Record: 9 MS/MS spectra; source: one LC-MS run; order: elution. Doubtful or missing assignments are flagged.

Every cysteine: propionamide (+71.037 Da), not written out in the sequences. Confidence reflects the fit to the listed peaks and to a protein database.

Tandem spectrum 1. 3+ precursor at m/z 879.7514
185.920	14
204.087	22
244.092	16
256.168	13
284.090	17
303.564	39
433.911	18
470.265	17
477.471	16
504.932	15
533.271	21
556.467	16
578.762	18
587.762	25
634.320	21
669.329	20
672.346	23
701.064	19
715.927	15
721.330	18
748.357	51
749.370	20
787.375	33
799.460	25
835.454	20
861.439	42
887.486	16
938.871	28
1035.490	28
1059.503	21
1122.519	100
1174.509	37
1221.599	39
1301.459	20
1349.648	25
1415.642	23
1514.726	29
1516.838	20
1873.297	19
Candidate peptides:
* RLAEAMDSGQDLQVSCLNTEQTR selected as M+1 (0.99)
Peak assignments: {"533.271": "y_4", "634.320": "y_5", "748.357": "y_6", "861.439": "y_7", "1035.490": "y_8", "1122.519": "y_9", "1221.599": "y_10", "1349.648": "y_11", "470.265": "b_4", "672.346": "b_6", "787.375": "b_7", "1059.503": "b_10", "1174.509": "b_11", "587.762": "b_11^2", "1415.642": "b_13", "1514.726": "b_14", "578.762": "b_11-18^2", "244.092": "internal-QD"}

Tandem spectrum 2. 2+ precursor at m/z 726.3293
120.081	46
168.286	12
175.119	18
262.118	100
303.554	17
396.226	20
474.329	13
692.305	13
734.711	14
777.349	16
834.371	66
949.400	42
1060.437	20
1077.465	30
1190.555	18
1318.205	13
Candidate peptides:
* FNIQDGPDFQDR (0.99)
Peak assignments: {"175.119": "y_1", "777.349": "y_6", "834.371": "y_7", "949.400": "y_8", "1077.465": "y_9", "1190.555": "y_10", "262.118": "b_2", "1060.437": "y_9-17", "120.081": "F immonium"}

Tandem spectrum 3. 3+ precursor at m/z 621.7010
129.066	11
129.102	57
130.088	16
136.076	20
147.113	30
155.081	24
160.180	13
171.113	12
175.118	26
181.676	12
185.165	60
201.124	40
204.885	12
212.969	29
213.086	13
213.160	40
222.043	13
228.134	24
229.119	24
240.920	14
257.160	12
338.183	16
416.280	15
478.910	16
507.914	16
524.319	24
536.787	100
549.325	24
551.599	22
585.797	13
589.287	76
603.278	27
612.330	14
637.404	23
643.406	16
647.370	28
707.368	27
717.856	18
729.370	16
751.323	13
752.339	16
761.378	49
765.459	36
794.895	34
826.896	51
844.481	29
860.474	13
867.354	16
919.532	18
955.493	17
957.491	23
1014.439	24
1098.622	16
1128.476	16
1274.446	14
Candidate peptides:
* KPLNALQPGVNSGAVVLGK selected as M+1 (0.90)
Peak assignments: {"147.113": "y_1", "416.280": "y_4", "643.406": "y_7", "844.481": "y_9", "549.325": "y_12^2", "524.319": "b_5", "637.404": "b_6", "765.459": "b_7", "919.532": "b_9", "129.102": "y_1-18", "130.088": "y_1-17"}

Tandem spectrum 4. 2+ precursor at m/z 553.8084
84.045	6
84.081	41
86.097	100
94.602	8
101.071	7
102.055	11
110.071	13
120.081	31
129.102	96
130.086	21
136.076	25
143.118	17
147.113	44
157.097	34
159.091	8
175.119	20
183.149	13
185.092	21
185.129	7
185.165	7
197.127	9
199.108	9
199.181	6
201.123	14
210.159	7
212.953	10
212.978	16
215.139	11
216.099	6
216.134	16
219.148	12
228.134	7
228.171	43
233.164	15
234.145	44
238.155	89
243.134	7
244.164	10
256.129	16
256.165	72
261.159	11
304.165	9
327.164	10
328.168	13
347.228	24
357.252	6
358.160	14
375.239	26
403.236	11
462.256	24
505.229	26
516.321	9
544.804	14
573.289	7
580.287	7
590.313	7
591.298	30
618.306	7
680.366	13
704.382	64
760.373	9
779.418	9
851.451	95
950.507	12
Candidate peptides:
* [Formyl]-KVFIEDISK (0.85)
Peak assignments: {"147.113": "y_1", "234.145": "y_2", "347.228": "y_3", "462.256": "y_4", "591.298": "y_5", "704.382": "y_6", "851.451": "y_7", "157.097": "b_1", "256.165": "b_2", "403.236": "b_3", "516.321": "b_4", "130.086": "y_1-17", "216.134": "y_2-18", "573.289": "y_5-18", "238.155": "b_2-18", "129.102": "a_1", "228.171": "a_2", "375.239": "a_3", "544.804": "parent-18^2", "201.123": "internal-IS", "215.139": "internal-IE-28", "233.164": "internal-FI-28", "243.134": "internal-IE", "261.159": "internal-FI", "358.160": "internal-IED", "505.229": "internal-FIED", "84.045": "E-18 immonium", "84.081": "K-17 immonium", "86.097": "L/I immonium", "102.055": "E immonium", "120.081": "F immonium"}

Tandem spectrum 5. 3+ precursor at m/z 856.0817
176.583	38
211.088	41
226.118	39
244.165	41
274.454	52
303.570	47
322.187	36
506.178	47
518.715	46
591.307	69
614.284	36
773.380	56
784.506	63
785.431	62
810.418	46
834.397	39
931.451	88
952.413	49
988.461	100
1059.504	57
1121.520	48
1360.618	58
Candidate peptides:
* QYLVFHDGDSVVFAGPAGN[Deamidated]SVETR (0.60)
Peak assignments: {"591.307": "y_5", "834.397": "y_8", "931.451": "y_9", "988.461": "y_10", "1059.504": "y_11", "226.118": "internal-AGP"}

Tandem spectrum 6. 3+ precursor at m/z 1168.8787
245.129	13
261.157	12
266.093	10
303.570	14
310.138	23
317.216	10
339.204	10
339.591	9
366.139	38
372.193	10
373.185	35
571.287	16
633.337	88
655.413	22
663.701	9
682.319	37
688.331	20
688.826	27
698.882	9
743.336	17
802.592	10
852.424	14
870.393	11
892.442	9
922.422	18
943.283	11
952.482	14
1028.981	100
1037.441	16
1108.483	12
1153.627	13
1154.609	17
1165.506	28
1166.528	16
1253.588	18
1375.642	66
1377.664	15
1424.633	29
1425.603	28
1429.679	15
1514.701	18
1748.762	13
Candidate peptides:
* STPVNQLGSADFTEPPDPFQPLGADSSDPFQNK selected as M+1 (0.80)
* STPVN[Deamidated]QLGSADFTEPPDPFQPLGADSSDPFQNK (0.10)
Peak assignments (top candidate): {"261.157": "y_2", "633.337": "y_5", "922.422": "y_8", "1037.441": "y_9", "1108.483": "y_10", "1165.506": "y_11", "1375.642": "y_13", "688.331": "y_13^2", "1028.981": "y_19^2", "245.129": "internal-PF", "310.138": "internal-PPD", "373.185": "internal-PFQ", "682.319": "internal-PPDPFQ", "688.826": "y_13^2 M+1"}

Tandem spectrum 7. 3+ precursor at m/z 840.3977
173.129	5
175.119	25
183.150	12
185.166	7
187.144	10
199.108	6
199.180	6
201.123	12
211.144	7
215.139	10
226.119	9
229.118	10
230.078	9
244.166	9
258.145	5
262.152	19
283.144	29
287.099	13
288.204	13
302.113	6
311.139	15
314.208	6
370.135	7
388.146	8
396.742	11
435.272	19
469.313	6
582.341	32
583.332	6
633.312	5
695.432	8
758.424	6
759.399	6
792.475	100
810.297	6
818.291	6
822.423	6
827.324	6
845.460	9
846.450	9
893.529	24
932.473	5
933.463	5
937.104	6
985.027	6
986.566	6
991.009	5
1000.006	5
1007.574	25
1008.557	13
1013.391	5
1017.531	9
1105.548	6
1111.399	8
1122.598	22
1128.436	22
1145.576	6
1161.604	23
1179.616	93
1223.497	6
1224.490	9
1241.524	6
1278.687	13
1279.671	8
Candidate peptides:
* FYTEDGNWDLVGN[Deamidated]NTPIFFIR (0.60)
* FYTEDGNWDLVGNN[Deamidated]TPIFFIR (0.40)
Peak assignments (top candidate): {"175.119": "y_1", "288.204": "y_2", "435.272": "y_3", "582.341": "y_4", "695.432": "y_5", "792.475": "y_6", "396.742": "y_6^2", "893.529": "y_7", "1007.574": "y_8", "1122.598": "y_9", "1179.616": "y_10", "1278.687": "y_11", "932.473": "y_16^2", "311.139": "b_2", "827.324": "b_7", "1013.391": "b_8", "1128.436": "b_9", "1241.524": "b_10", "1161.604": "y_10-18", "810.297": "b_7-17", "1111.399": "b_9-17", "1223.497": "b_10-18", "1224.490": "b_10-17", "283.144": "a_2", "183.150": "internal-PI-28", "199.108": "internal-TP", "201.123": "internal-DL-28", "211.144": "internal-PI", "229.118": "internal-DL", "230.078": "internal-N[Deamidated]N", "287.099": "internal-DGN", "302.113": "internal-WD", "388.146": "internal-GN[Deamidated]NT"}

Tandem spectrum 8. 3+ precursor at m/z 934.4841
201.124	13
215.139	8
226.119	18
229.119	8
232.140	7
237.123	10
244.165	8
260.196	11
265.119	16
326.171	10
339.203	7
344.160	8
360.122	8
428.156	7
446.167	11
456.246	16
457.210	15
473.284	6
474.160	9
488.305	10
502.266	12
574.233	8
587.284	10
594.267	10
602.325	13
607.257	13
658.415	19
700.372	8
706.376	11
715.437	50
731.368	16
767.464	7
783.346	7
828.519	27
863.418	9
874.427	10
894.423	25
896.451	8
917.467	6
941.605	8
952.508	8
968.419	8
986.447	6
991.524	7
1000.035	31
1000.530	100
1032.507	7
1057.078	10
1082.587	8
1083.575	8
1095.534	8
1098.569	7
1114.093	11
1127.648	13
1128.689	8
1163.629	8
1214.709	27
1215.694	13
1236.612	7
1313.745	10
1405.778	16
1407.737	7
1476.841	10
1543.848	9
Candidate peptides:
* TYSSWPTYPQLYVSGELIGGLDIIK selected as M+1 (0.85)
* TYSSWPTYPQ[Deamidated]LYVSGELIGGLDIIK (0.05)
Peak assignments (top candidate): {"260.196": "y_2", "488.305": "y_4", "658.415": "y_6", "715.437": "y_7", "828.519": "y_8", "941.605": "y_9", "1127.648": "y_11", "1214.709": "y_12", "1313.745": "y_13", "1476.841": "y_14", "265.119": "b_2", "607.257": "b_5-18", "968.419": "b_8-18", "237.123": "a_2", "339.203": "internal-PQL", "502.266": "internal-YPQL", "587.284": "internal-PTYPQ", "700.372": "internal-PTYPQL"}

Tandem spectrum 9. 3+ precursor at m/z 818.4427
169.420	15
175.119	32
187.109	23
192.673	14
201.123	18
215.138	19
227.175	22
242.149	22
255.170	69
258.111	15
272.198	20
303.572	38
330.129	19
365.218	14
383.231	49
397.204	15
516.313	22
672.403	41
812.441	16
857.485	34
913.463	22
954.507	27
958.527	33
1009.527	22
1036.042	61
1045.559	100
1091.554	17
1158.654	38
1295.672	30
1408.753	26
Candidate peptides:
* [Formyl]-LLQYADALEHLLSTGQGVVLER (0.35)
Peak assignments: {"175.119": "y_1", "516.313": "y_4", "672.403": "y_6", "857.485": "y_8", "958.527": "y_9", "1045.559": "y_10", "1158.654": "y_11", "954.507": "y_18^2", "1036.042": "y_19^2", "255.170": "b_2", "383.231": "b_3", "1295.672": "b_11", "1408.753": "b_12", "1091.554": "y_20-17^2", "365.218": "b_3-18", "227.175": "a_2", "812.441": "parent-18^3", "201.123": "internal-LS", "242.149": "internal-LQ"}

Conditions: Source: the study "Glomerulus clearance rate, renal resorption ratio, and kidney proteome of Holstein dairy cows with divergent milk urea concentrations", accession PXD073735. The sample derives from Bos taurus. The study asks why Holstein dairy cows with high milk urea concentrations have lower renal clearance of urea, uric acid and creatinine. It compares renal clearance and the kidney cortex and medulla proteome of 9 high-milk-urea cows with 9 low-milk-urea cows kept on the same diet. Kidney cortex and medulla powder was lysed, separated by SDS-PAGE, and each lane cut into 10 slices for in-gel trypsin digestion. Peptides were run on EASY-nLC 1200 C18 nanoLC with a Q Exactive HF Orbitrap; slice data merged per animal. The sample was digested using trypsin. Spectra were acquired on Q Exactive HF.